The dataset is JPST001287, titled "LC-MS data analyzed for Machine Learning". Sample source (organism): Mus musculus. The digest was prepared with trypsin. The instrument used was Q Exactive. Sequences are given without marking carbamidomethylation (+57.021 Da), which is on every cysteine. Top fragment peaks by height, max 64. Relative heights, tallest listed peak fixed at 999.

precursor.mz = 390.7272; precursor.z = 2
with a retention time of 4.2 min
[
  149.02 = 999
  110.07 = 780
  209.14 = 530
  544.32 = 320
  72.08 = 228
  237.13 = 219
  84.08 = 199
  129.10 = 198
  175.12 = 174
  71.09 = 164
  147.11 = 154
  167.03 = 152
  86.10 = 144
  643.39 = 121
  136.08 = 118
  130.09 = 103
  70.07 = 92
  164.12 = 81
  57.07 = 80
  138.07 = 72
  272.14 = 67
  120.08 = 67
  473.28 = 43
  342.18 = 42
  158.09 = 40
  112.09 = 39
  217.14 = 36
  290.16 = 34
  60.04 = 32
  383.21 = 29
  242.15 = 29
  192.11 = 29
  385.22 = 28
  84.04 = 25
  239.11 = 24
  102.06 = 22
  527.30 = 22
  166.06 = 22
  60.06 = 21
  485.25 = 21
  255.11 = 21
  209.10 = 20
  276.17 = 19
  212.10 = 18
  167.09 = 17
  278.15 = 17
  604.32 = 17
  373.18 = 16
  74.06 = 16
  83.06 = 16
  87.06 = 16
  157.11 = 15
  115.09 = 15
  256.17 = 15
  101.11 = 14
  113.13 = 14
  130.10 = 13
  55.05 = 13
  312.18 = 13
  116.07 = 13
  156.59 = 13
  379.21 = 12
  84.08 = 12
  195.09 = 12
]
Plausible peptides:
- HVAAINR 99%
Molecular formula: C33H57N13O9 | Calculated monoisotopic mass: 779.4402 Da | Bonds covered: 5 of 6 | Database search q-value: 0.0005 | Protein's organism: Mus musculus | Measured neutral mass: 779.440 Da | Residues whose order the peaks leave open: I5-N6
Ions assigned: V immonium at 72.08; L/I immonium at 86.10; N immonium at 87.06; H immonium at 110.07; R-NH3 immonium at 112.09; y1-H2O at 157.11; y1-NH3 at 158.09; y1 at 175.12; a2 at 209.14; b2 at 237.13; internal-VAA at 242.15; internal-AAI at 256.17; y2-NH3 at 272.14; b3-H2O at 290.16; b4 at 379.21; y3-NH3 at 385.22; y4 at 473.28; y5-NH3 at 527.30; y5 at 544.32; y6 at 643.39